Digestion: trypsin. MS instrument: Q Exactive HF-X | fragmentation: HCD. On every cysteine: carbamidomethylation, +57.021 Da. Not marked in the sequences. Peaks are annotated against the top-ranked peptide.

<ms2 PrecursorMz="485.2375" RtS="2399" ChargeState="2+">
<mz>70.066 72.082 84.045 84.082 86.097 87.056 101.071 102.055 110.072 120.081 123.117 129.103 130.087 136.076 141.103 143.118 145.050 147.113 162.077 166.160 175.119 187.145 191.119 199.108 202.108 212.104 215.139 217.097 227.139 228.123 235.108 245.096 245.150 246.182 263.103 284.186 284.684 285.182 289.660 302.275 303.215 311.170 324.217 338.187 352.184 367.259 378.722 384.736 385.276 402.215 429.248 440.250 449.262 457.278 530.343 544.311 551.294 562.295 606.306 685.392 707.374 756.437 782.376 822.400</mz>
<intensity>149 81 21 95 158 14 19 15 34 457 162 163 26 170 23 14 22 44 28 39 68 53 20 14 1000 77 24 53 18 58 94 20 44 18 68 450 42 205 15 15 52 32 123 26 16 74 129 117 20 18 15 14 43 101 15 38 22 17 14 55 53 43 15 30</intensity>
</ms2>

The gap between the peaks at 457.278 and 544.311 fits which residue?
The peaks are 87.033 apart, matching serine (S) with residue mass 87.032.

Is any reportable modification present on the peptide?
No modification to report.

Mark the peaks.
imm P = 70.066, imm V = 72.082, imm K-NH3 = 84.082, imm N = 87.056, imm F = 120.081, y_1-H2O = 129.103, y_1-NH3 = 130.087, imm Y = 136.076, y_1 = 147.113, a_2 = 235.108, b_2-H2O = 245.096, y_2 = 246.182, b_2 = 263.103, internal-PNV = 311.170, y_4-NH3 = 440.250, y_4 = 457.278, y_5 = 544.311, y_6 = 707.374, y_7 = 822.400

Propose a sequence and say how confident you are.
1. FDYSPNVK - 99%

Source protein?
Oxidoreductase FAD/NAD(P)-binding domain-containing protein (Esi_0111_0012, D8LCT8), residues 23 to 30.

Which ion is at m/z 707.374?
The ion at m/z 707.374 is y_6, corresponding to the last 6 residues (YSPNVK), charge 1+.